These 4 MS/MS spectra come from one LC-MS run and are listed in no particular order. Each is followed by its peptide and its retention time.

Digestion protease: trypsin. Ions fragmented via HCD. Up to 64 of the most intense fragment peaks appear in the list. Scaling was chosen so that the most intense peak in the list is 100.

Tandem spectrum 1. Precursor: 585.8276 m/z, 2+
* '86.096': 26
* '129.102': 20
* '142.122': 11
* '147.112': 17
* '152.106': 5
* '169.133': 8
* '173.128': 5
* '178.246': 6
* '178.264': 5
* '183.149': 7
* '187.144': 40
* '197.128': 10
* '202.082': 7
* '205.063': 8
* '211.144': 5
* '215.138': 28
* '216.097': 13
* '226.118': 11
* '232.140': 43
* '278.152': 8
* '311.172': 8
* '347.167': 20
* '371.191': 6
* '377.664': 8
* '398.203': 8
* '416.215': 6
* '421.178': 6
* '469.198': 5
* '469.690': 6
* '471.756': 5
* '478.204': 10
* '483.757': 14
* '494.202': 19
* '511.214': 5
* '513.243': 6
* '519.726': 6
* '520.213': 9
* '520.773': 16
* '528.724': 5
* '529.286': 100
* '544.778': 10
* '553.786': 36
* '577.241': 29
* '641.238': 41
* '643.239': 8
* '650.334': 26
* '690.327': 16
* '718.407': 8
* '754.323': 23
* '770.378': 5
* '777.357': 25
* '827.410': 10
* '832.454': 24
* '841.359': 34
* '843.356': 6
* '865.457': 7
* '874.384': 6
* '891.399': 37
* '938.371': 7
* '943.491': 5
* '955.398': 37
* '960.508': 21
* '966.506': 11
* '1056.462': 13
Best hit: LPQNTQQTLK
Certainty: 99%
Peak annotations:
86.10: immonium L/I
129.10: y1-H2O
147.11: y1
183.15: a2
211.14: b2
471.76: y8-H2O++
520.77: y9-NH3++
529.29: y9++
718.41: y6
832.45: y7
943.49: y8-NH3
960.51: y8
RT: 51.9 min

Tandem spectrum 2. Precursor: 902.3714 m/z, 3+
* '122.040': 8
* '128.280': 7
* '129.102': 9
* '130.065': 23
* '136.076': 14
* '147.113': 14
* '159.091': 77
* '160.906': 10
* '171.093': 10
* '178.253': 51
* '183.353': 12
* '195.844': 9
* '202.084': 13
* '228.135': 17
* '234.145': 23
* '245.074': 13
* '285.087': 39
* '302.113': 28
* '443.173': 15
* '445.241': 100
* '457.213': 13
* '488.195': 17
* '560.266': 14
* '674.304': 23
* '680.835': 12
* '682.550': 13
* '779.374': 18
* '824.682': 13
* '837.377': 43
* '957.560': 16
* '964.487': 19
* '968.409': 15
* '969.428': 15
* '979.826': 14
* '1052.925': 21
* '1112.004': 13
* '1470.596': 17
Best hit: WDWLDEFDKEDEEMYNDPNSK
Certainty: 99%
Peak annotations:
129.10: y1-H2O
136.08: immonium Y
147.11: y1
159.09: immonium W
202.08: internal NS
234.15: y2
302.11: b2
445.24: y4
488.20: b3
560.27: y5
674.30: y6
837.38: y7
968.41: y8
1052.93: y17++
1470.60: y12
RT: 105.1 min

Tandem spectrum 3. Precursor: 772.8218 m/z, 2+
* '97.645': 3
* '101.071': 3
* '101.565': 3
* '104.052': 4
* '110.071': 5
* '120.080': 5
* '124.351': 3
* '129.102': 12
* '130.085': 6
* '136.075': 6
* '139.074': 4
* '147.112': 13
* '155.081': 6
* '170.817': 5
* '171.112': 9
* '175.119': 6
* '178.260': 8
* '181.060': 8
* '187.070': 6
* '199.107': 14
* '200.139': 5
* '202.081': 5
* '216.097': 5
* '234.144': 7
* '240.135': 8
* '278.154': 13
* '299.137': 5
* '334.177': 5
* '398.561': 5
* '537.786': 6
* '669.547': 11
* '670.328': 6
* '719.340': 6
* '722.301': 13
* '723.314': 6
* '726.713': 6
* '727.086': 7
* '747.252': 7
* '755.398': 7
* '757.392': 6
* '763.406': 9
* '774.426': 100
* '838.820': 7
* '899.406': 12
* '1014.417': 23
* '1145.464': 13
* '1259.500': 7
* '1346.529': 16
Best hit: TPSNMDDNTSGFMK
Certainty: 99%
Peak annotations:
104.05: immonium M
120.08: immonium F
129.10: y1-H2O
130.09: y1-NH3
147.11: y1
171.11: a2
199.11: b2
278.15: y2
299.14: internal PSN
670.33: y6
722.30: y13++
899.41: y8
1014.42: y9
1145.46: y10
1259.50: y11
1346.53: y12
RT: 69.3 min

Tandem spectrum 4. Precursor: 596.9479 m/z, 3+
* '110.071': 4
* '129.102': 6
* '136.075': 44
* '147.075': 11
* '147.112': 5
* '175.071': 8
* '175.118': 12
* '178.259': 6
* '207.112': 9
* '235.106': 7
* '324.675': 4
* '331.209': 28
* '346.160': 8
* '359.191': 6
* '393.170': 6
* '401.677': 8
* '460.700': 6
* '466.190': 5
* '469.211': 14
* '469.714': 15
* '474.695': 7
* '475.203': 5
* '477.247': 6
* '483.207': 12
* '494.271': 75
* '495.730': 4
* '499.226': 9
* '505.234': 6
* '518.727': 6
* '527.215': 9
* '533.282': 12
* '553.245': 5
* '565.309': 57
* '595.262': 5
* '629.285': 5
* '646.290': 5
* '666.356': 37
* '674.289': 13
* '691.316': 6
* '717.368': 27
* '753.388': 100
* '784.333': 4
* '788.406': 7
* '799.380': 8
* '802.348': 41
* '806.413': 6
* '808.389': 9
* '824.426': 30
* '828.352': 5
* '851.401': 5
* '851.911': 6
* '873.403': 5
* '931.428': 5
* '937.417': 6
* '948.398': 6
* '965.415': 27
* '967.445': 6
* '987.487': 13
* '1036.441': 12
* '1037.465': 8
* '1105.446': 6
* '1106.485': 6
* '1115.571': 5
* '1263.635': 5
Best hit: SSNTHFQYASTAYGVR
Certainty: 99%
Peak annotations:
110.07: immonium H
136.08: immonium Y
147.08: a2
175.07: b2
175.12: y1
207.11: internal YA-CO
235.11: internal YA
324.68: y6-H2O++
331.21: y3
401.68: b7++
474.70: b8-NH3++
477.25: y4-NH3
483.21: b8++
494.27: y4
499.23: a5
518.73: b9++
527.22: b5
565.31: y5
646.29: a6
666.36: y6
674.29: b6
753.39: y7
784.33: b7-H2O
799.38: y14-NH3++
802.35: b7
806.41: y8-H2O
824.43: y8
851.40: y15++
937.42: a8
965.42: b8
987.49: y9
1036.44: b9
RT: 67.4 min